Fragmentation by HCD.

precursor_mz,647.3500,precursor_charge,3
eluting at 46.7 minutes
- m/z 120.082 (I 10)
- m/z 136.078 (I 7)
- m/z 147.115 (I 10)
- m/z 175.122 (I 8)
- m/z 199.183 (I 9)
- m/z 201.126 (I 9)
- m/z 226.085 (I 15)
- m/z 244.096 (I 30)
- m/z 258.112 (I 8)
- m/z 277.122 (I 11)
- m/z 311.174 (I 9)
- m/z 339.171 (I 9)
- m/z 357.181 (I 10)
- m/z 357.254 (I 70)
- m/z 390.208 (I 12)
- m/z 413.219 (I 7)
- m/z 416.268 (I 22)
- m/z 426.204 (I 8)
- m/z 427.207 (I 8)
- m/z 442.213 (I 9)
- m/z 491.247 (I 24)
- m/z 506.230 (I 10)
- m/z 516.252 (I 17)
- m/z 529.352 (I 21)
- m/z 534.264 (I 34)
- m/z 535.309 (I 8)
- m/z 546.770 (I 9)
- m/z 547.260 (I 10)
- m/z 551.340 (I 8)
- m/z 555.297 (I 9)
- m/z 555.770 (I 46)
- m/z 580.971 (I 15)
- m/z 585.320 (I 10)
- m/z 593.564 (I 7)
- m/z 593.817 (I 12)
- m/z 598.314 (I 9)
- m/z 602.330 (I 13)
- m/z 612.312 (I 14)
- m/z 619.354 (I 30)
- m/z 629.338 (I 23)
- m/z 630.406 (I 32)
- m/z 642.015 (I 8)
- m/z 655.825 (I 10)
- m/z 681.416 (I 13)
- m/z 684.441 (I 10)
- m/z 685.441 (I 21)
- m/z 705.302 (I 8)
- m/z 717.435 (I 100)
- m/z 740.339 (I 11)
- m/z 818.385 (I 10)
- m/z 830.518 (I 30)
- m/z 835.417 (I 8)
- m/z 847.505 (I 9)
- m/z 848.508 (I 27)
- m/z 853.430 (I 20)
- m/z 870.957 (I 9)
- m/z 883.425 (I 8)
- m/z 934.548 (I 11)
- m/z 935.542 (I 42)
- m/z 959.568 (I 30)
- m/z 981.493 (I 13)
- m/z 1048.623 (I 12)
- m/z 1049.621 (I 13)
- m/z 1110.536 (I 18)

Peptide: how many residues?
Peptide length = 18 residues.

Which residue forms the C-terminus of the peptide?
That is arginine (R).

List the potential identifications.
- VSGSHQGSIQELSTIQIR: very strong

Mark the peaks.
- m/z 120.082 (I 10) unknown
- m/z 136.078 (I 7) unknown
- m/z 147.115 (I 10) unknown
- m/z 175.122 (I 8) y1
- m/z 199.183 (I 9) unknown
- m/z 201.126 (I 9) unknown
- m/z 226.085 (I 15) unknown
- m/z 244.096 (I 30) unknown
- m/z 258.112 (I 8) unknown
- m/z 277.122 (I 11) unknown
- m/z 311.174 (I 9) unknown
- m/z 339.171 (I 9) unknown
- m/z 357.181 (I 10) unknown
- m/z 357.254 (I 70) unknown
- m/z 390.208 (I 12) unknown
- m/z 413.219 (I 7) unknown
- m/z 416.268 (I 22) y3
- m/z 426.204 (I 8) unknown
- m/z 427.207 (I 8) unknown
- m/z 442.213 (I 9) unknown
- m/z 491.247 (I 24) b10++
- m/z 506.230 (I 10) unknown
- m/z 516.252 (I 17) unknown
- m/z 529.352 (I 21) y4
- m/z 534.264 (I 34) unknown
- m/z 535.309 (I 8) y9-H2O++
- m/z 546.770 (I 9) b11-H2O++
- m/z 547.260 (I 10) b11-NH3++
- m/z 551.340 (I 8) unknown
- m/z 555.297 (I 9) unknown
- m/z 555.770 (I 46) b11++
- m/z 580.971 (I 15) unknown
- m/z 585.320 (I 10) y16+++
- m/z 593.564 (I 7) unknown
- m/z 593.817 (I 12) unknown
- m/z 598.314 (I 9) unknown
- m/z 602.330 (I 13) unknown
- m/z 612.312 (I 14) b12++
- m/z 619.354 (I 30) unknown
- m/z 629.338 (I 23) unknown
- m/z 630.406 (I 32) y5
- m/z 642.015 (I 8) unknown
- m/z 655.825 (I 10) b13++
- m/z 681.416 (I 13) unknown
- m/z 684.441 (I 10) unknown
- m/z 685.441 (I 21) unknown
- m/z 705.302 (I 8) unknown
- m/z 717.435 (I 100) y6
- m/z 740.339 (I 11) b8
- m/z 818.385 (I 10) unknown
- m/z 830.518 (I 30) y7
- m/z 835.417 (I 8) b9-H2O
- m/z 847.505 (I 9) unknown
- m/z 848.508 (I 27) unknown
- m/z 853.430 (I 20) b9
- m/z 870.957 (I 9) unknown
- m/z 883.425 (I 8) unknown
- m/z 934.548 (I 11) unknown
- m/z 935.542 (I 42) unknown
- m/z 959.568 (I 30) y8
- m/z 981.493 (I 13) b10
- m/z 1048.623 (I 12) unknown
- m/z 1049.621 (I 13) unknown
- m/z 1110.536 (I 18) b11